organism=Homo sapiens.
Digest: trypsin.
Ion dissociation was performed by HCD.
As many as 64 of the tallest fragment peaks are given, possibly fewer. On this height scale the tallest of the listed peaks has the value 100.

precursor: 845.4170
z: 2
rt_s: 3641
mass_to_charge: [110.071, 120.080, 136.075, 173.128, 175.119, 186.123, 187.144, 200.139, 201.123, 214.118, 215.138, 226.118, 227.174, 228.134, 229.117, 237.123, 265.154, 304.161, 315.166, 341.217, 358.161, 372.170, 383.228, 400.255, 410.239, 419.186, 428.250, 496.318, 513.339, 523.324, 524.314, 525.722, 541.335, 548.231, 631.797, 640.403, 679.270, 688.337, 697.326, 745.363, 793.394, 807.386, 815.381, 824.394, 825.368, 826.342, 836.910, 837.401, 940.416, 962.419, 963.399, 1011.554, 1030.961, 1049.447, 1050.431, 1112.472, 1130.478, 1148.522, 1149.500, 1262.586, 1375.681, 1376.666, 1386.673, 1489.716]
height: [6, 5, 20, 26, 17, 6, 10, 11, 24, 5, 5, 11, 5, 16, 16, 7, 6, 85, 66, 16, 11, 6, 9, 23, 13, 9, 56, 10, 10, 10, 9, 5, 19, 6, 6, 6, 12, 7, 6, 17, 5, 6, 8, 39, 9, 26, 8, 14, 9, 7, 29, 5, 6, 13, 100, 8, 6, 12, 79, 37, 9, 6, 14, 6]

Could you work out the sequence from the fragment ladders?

Precursor record: m/z 845.4170 | charge 2+ | neutral mass 1688.819 Da.

The y series is read from the C-terminus and starts from water plus a proton (19.018):
y1 175.119: +156.101 = R
y2 304.161: +129.042 = E
y3 419.186: +115.025 = tentatively D
y4 548.231: +129.045 = E
y5 679.270: +131.039 = M
y6 826.342: +147.072 = F
y7 963.399: +137.057 = H
y8 1050.431: +87.032 = S
y9 1149.500: +99.069 = V
y10 1262.586: +113.086 = L/I
y11 1375.681: +113.095 = L/I
y12 1489.716: +114.035 = N
Going from the last y ion to the whole peptide (MH+): 200.11 = possibly L/I + S, or T + V

The b series is read from the N-terminus and starts from a proton (1.007):
b2 201.123: +200.116 = possibly L/I + S, or T + V
b3 315.166: +114.043 = N
b4 428.250: +113.084 = L/I
b5 541.335: +113.085 = L/I
b6 640.403: +99.068 = V
b? 1011.554: +371.151 = a gap that this step does not resolve
b? 1386.673: +375.119 = a gap that this step does not resolve
Whole peptide (MH+, less water) minus the last b ion: 285.14 = possibly E + R, or V + W

Combined: <gap 200.116>NLLVSHFME<gap 115.025>ER. These steps give only the mass of each gap. I and L are not distinguished.

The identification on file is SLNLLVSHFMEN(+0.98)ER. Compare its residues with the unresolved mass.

Gap 200.116 -> SL (200.116)
Gap 115.025 -> N(+0.98) (115.027)
Peptide mass: 1688.819 Da (calculated).

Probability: 99%
Annotation:
1050.431 → y8
304.161 → y2
1149.500 → y9
315.166 → b3
428.250 → b4
1262.586 → y10
963.399 → y7
826.342 → y6
173.128 → a2
201.123 → b2
400.255 → a4
541.335 → b5
175.119 → y1
745.363 → y12^2
228.134 → int. LN
341.217 → int. LNL
1386.673 → b12
410.239 → b4-18
679.270 → y5
200.139 → int. LN-28
523.324 → b5-18
513.339 → a5
1375.681 → y11
419.186 → y3
524.314 → b5-17
836.910 → precursor-17^2
688.337 → y11^2
110.071 → immonium H
372.170 → int. SHF
548.231 → y4
640.403 → b6
631.797 → y10^2
1489.716 → y12
525.722 → y8^2
1011.554 → b9
120.080 → immonium F
227.174 → int. LL
793.394 → y13-17^2